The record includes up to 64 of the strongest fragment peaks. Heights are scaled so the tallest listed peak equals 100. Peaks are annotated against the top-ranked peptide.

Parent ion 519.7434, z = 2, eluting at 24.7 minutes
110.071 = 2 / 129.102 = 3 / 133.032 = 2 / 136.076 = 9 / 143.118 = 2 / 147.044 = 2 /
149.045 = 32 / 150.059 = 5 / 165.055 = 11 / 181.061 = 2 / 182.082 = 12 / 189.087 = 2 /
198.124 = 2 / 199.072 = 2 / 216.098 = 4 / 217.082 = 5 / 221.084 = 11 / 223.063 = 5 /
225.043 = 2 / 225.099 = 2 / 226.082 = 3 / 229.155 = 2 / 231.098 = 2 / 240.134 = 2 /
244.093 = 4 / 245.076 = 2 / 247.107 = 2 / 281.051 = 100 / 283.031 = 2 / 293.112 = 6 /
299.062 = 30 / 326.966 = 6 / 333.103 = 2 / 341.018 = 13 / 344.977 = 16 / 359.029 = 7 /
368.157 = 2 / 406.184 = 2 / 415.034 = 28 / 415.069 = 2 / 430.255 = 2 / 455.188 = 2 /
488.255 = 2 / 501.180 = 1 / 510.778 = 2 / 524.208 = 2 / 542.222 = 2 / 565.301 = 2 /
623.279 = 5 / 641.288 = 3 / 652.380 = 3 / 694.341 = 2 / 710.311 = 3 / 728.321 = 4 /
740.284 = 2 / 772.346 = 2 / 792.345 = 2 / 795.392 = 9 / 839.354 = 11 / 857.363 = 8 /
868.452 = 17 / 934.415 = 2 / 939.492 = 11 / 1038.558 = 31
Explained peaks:
m/z 150.06: y1
m/z 565.30: y5
m/z 694.34: y6
m/z 795.39: y7
m/z 244.09: b2
m/z 226.08: b2-H2O
m/z 772.35: b7-H2O
m/z 216.10: a2
Rank 1: NETEKTSVM [0.90]
Elemental formula: C41H71N11O18S
Precursor mass error: +2.2 ppm
Share of listed intensity explained: 6%
Bond coverage: 4 of 8
Species: Homo sapiens
Likely also present: TEHSSVSEY (2+, m/z 519.72): y1 182.08, b2 231.10, b3 368.16, b4 455.19, b5 542.22, b6 641.29, b7 728.32, b8 857.36

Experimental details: The sample under study is from Homo sapiens. Data were acquired on peptides that had not been treated with a protease. The spectra were recorded on Orbitrap Ascend.